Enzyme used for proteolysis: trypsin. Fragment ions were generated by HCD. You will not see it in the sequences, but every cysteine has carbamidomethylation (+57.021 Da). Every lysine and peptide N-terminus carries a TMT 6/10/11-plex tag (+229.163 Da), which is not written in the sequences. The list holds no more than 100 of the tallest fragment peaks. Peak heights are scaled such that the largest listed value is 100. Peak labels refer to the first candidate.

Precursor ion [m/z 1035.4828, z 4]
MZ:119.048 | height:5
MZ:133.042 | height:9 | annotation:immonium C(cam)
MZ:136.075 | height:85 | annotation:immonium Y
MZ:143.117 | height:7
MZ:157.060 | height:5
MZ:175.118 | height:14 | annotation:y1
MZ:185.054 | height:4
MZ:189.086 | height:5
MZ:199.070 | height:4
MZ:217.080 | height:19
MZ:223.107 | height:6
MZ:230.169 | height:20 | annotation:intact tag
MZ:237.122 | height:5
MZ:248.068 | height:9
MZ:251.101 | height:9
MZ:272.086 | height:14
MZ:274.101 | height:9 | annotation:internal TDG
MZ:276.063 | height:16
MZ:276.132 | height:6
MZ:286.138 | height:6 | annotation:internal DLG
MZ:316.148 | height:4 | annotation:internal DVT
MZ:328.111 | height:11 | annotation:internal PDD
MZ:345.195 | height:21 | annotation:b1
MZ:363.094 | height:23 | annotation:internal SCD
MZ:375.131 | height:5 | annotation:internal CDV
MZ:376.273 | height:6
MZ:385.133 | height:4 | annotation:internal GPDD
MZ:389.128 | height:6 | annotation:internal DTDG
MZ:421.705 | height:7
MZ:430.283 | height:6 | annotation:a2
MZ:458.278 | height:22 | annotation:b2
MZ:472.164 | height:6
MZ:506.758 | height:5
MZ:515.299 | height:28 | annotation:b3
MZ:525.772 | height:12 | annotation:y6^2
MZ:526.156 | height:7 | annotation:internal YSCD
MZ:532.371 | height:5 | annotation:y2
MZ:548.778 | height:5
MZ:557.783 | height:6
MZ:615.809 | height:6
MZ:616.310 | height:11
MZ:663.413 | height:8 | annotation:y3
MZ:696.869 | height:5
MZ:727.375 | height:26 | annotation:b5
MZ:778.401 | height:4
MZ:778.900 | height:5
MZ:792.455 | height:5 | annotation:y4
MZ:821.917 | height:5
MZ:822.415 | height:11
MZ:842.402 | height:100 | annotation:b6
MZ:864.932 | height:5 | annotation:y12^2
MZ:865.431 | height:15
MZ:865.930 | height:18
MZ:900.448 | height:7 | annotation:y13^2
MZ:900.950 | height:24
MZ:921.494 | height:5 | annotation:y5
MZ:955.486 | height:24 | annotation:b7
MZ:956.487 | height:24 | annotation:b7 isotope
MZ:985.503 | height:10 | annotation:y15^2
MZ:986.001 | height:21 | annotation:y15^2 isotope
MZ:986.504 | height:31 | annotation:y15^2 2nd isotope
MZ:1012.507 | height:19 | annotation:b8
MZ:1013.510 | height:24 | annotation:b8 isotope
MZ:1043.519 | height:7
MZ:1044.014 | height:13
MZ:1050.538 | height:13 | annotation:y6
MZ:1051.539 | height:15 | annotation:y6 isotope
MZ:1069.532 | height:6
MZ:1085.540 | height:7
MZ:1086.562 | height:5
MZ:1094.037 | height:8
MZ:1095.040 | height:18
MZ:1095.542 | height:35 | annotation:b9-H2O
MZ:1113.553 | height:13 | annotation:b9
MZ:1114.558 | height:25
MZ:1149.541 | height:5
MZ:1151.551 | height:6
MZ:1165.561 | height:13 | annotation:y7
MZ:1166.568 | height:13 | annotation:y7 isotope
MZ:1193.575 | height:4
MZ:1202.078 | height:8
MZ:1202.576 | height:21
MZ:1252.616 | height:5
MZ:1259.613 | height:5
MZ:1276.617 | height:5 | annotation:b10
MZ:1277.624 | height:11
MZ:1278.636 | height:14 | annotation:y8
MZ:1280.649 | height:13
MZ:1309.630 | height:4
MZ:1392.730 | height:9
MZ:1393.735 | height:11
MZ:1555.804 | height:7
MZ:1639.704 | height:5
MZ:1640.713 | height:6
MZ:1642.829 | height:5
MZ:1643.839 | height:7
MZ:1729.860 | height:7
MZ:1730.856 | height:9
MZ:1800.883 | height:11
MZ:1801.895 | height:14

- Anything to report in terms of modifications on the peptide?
  No, there is none to report.

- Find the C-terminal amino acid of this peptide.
  R, arginine.

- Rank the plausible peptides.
  DLGPDDLGTYSCDVTDTDGIASSYLIDEEEMKR - 99%

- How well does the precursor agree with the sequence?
  With a calculated m/z of 1035.4895, the error comes to -6.4 ppm.

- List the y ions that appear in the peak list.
  y1, y2, y3, y4, y5, y6, y7, y8, y12, y13 and y15.

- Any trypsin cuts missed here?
  Cleavage was missed after K32, for a total of 1.